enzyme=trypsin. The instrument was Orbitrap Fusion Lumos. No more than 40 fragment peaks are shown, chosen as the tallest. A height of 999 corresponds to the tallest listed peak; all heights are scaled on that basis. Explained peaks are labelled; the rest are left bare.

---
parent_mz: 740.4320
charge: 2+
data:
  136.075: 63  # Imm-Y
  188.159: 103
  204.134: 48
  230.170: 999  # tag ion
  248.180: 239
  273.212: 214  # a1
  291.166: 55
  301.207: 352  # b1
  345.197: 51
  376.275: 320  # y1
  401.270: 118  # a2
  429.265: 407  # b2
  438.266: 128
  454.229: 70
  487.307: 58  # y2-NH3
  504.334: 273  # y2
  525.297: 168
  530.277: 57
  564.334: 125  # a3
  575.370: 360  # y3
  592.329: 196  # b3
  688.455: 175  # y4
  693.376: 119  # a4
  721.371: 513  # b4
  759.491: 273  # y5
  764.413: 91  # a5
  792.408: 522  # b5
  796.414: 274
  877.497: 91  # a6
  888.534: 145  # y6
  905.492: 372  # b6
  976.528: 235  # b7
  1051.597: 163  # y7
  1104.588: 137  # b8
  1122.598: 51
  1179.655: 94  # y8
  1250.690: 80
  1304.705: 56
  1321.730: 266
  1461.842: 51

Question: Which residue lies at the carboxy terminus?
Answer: K, lysine.

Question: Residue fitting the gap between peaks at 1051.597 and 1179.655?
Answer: gap=128.058; residue=glutamine (Q); residue mass=128.059

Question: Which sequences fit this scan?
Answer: [TMT6plex]-AQYEALAQK[TMT6plex] [very high]

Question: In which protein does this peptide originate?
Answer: Keratin, type I cytoskeletal 18 (Krt18, P05784), residues 247 to 255.

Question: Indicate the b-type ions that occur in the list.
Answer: b1, b2, b3, b4, b5, b6, b7 and b8.

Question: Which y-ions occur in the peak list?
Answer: y1, y2, y3, y4, y5, y6, y7 and y8.